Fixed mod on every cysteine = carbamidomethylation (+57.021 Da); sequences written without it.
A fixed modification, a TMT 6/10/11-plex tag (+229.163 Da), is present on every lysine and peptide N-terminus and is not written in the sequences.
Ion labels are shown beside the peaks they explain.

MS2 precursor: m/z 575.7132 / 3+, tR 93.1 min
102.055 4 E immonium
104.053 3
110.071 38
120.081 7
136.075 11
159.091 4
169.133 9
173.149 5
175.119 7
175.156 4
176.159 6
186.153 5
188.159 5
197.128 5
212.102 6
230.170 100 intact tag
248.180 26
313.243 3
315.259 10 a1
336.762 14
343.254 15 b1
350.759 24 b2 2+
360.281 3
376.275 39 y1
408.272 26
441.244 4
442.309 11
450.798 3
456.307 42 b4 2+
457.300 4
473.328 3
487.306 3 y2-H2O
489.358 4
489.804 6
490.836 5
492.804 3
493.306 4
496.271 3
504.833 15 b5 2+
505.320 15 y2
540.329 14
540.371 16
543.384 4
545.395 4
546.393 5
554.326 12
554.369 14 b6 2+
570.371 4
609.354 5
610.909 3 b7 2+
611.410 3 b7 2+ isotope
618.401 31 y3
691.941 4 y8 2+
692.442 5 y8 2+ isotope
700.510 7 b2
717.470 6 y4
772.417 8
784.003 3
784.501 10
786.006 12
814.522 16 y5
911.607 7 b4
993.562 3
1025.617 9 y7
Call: IKPNPVLEK
Est. probability: 99%
Bond coverage: 7 of 8
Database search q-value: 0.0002
Protein match: Ceramide synthase 4 (Cers4, Q9D6J1)
Position in protein: 78-86

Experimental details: Source organism: Mus musculus. The sample: material: primary lung fibroblasts; tmt channels: control, hypoosmotic, hyperosmotic, low temperature, high temperature (duplicates) mixed in one run. The digesting enzyme was trypsin. The measurements used Q Exactive as the mass spectrometer and HCD for fragmentation.